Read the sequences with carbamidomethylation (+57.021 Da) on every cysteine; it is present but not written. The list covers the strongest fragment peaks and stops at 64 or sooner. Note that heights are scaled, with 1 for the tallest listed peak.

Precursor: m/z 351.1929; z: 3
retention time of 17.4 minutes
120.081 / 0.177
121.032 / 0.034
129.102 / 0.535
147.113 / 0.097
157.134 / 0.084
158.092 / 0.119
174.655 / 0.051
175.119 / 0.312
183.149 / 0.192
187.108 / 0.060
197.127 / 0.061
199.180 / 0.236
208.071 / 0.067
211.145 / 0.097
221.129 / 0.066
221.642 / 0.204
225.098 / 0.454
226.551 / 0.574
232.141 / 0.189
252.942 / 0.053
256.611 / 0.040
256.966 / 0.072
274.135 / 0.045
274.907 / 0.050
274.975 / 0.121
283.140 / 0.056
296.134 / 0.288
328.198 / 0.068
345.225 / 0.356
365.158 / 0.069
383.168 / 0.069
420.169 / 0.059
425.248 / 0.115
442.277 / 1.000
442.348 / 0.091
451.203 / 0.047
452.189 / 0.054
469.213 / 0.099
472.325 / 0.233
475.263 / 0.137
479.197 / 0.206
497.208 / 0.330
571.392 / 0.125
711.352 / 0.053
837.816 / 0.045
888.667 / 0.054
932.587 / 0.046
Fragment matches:
- y1, 175.12
- y2, 232.14
- y3, 345.23
- y4, 442.28
- y4^2, 221.64
- b2, 225.10
- b3, 296.13
- b4, 383.17
- b5, 497.21
- y1-17, 158.09
- y3-17, 328.20
- y4-17, 425.25
- b4-18, 365.16
- b5-18, 479.20
- a5, 469.21
- internal-IP-28, 183.15
- internal-IP, 211.15
Suggested sequence: SHASNIPLGR, almost certain, 99%
Mods: none
Elemental formula: C44H74N16O14
Theoretical neutral mass: 1050.5570 Da
Precursor mass error: -0.2 ppm
Bond coverage: 8 of 9
Protein match: 2,4-dienoyl-CoA reductase [(3E)-enoyl-CoA-producing] (FOMPIDRAFT_161638, S8DT14)
Measured neutral mass: 1050.557 Da
Residues the ladder does not order: S1-H2

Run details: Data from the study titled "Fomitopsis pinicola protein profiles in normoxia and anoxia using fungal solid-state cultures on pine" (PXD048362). The sample under study is from Fomitopsis pinicola. The enzyme used for digestion was trypsin. Acquisition instrument: Orbitrap Exploris 480.